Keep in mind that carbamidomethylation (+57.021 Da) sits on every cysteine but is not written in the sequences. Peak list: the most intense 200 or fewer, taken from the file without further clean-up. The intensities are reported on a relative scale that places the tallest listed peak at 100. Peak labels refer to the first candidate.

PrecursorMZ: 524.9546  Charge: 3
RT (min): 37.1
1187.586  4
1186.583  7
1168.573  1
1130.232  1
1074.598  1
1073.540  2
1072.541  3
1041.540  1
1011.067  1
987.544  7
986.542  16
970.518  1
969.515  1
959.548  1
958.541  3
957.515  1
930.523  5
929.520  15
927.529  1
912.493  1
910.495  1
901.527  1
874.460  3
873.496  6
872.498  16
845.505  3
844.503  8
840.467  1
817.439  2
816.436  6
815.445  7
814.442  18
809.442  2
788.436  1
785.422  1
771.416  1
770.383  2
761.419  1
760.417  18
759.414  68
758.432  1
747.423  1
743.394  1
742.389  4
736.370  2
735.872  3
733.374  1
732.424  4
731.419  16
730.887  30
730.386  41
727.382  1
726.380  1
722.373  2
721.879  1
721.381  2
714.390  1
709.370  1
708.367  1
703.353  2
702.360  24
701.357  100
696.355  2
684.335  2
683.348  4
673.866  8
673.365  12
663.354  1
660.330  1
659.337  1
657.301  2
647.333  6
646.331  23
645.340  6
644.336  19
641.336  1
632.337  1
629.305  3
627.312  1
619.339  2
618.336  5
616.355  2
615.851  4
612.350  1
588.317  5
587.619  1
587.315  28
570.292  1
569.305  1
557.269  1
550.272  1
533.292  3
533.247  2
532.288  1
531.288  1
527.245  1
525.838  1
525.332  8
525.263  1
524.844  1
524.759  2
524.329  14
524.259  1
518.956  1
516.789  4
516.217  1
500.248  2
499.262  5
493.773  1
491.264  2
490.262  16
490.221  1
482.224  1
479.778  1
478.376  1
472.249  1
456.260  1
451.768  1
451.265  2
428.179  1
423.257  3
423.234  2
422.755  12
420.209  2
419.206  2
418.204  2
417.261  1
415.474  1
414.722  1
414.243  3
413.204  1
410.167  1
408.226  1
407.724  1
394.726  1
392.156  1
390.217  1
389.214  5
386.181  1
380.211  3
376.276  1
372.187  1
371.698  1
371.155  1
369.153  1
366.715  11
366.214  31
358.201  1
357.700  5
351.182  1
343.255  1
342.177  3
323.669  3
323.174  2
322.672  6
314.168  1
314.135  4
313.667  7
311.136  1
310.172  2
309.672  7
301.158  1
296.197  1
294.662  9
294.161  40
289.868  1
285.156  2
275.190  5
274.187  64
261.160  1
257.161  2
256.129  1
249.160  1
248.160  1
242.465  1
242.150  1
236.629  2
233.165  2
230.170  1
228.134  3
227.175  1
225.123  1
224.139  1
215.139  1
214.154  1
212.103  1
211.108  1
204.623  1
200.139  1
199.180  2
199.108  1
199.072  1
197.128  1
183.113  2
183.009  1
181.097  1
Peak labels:
274.187 → y2 +VR
389.214 → y3 +D
490.262 → y4 +T
587.315 → y5 +P
294.161 → y5²⁺
644.336 → y6 +G
322.672 → y6²⁺
701.357 → y7 +G
351.182 → y7²⁺
814.442 → y8 +L
407.724 → y8²⁺
927.529 → y9 +L
1074.598 → y10 +F
615.851 → y11²⁺ +R
673.365 → y12²⁺ +D
730.386 → y13²⁺ +N
228.134 → b2 +IN
499.262 → b4 +DR
646.331 → b5 +F
323.669 → b5²⁺
759.414 → b6 +L
380.211 → b6²⁺
872.498 → b7 +L
929.520 → b8 +G
986.542 → b9 +G
493.773 → b9²⁺
257.161 → y2-NH3
372.187 → y3-NH3
472.249 → y4-H2O
236.629 → y4-H2O²⁺
569.305 → y5-H2O
570.292 → y5-NH3
285.156 → y5-H2O²⁺
627.312 → y6-NH3
313.667 → y6-H2O²⁺
683.348 → y7-H2O
684.335 → y7-NH3
342.177 → y7-H2O²⁺
910.495 → y9-NH3
721.381 → y13-H2O²⁺
211.108 → b2-NH3
629.305 → b5-NH3
742.389 → b6-NH3
371.698 → b6-NH3²⁺
912.493 → b8-NH3
456.260 → b8-H2O²⁺
969.515 → b9-NH3
533.292 → b10-H2O²⁺
641.336 → b12-H2O²⁺
200.139 → a2
618.336 → a5
731.419 → a6
844.503 → a7
901.527 → a8
958.541 → a9
518.956 → prec-H2O³⁺
181.097 → PT-H2O internal
199.108 → PT internal
199.180 → LL-CO internal
212.103 → GGP internal
227.175 → LL internal
233.165 → FL-CO internal
256.129 → GPT internal
261.160 → FL internal
314.135 → PTD internal
371.155 → GPTD internal
386.181 → NDR internal
413.204 → PTDV internal
417.261 → RFL internal
419.206 → DRF internal
532.288 → DRFL internal
533.247 → NDRF internal
275.190 → y2 iso1
294.662 → y5²⁺ iso1
314.168 → y6-H2O²⁺ iso1
323.174 → y6²⁺ iso1
390.217 → y3 iso1
408.226 → y8²⁺ iso1
491.264 → y4 iso1
588.317 → y5 iso1
616.355 → y11²⁺ iso1
619.339 → a5 iso1
645.340 → y6 iso1
647.333 → b5 iso1
673.866 → y12²⁺ iso1
702.360 → y7 iso1
721.879 → y13-H2O²⁺ iso1
730.887 → y13²⁺ iso1
732.424 → a6 iso1
743.394 → b6-NH3 iso1
760.417 → b6 iso1
761.419 → b6 iso2
815.445 → y8 iso1
845.505 → a7 iso1
873.496 → b7 iso1
930.523 → b8 iso1
959.548 → a9 iso1
970.518 → b9-NH3 iso1
987.544 → b9 iso1
Proposed sequence: INDRFLLGGPTDVR - very high, 99%
Mods: none | Chemical formula: C69H113N21O21 | Calculated mass: 1571.8420 Da | Precursor mass error: -0.0 ppm | Share of listed intensity explained: 78% | Cleavages seen: 12 of 13 | Protein match: Putative mitochondrial outer membrane beta-barrel protein (CTHT_0046540, G0S9N6) | Protein's organism: Chaetomium thermophilum | Measured neutral mass: 1571.842 Da

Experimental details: Sample: Thermochaetoides thermophila. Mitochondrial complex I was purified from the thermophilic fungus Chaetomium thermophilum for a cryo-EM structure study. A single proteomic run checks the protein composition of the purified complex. enzyme=trypsin. Data were collected with HCD fragmentation on Orbitrap Fusion Lumos.